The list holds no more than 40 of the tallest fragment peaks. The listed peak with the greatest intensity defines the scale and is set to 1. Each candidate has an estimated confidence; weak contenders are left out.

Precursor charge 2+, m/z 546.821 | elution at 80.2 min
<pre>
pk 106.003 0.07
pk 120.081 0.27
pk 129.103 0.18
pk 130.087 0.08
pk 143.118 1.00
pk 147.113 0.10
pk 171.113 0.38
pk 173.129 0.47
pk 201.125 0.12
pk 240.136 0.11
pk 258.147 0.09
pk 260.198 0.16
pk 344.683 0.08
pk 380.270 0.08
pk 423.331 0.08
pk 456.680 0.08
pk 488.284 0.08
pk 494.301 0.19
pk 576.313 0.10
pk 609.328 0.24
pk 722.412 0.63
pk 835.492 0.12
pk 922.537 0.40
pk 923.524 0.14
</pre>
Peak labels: 147.113 [y1], 260.198 [y2], 494.301 [y4], 609.328 [y5], 722.412 [y6], 835.492 [y7], 922.537 [y8], 171.113 [b2], 258.147 [b3], 129.103 [y1-18], 130.087 [y1-17], 240.136 [b3-18], 143.118 [a2], 173.129 [int(LS-28)], 201.125 [int(LS)], 120.081 [immonium F]
Hits:
* GLSILDSFIK (near certain, 99%)
Modifications: none; Elemental formula: C51H85N11O15; Calculated monoisotopic mass: 1091.6227 Da; Intensity explained: 87%; Cleavages seen: 7 of 9; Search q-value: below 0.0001; Protein match: ATPase expression protein 2, mitochondrial (AEP2, P22136); Protein positions: 386-395; Residues the ladder does not order: G1-L2, S7-F8

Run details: Sampled organism(s): Saccharomyces cerevisiae. Protease for the digest: trypsin. Fragmentation = HCD.